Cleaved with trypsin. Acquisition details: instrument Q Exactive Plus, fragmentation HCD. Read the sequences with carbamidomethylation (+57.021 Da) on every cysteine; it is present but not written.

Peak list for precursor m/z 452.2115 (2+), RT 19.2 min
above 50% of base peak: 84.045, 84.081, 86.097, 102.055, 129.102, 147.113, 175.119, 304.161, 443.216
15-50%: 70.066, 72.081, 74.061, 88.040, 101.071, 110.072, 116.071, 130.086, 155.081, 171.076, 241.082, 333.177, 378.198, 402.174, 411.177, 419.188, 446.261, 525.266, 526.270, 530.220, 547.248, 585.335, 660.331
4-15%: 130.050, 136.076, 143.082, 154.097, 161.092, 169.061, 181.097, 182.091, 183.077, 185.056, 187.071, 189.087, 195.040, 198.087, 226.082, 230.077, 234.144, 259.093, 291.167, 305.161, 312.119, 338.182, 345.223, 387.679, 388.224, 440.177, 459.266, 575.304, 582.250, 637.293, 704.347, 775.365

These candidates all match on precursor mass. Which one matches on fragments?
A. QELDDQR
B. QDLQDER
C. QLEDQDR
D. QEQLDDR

The peptide is QDLQDER (B).

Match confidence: 0.99
Peak annotations:
84.05 Imm-E-H2O
86.10 Imm-L/I
88.04 Imm-D
101.07 a1
102.06 Imm-E
175.12 y1
226.08 b2-H2O
304.16 y2
419.19 y3
530.22 y4-NH3
547.25 y4
582.25 b5-H2O
660.33 y5
775.37 y6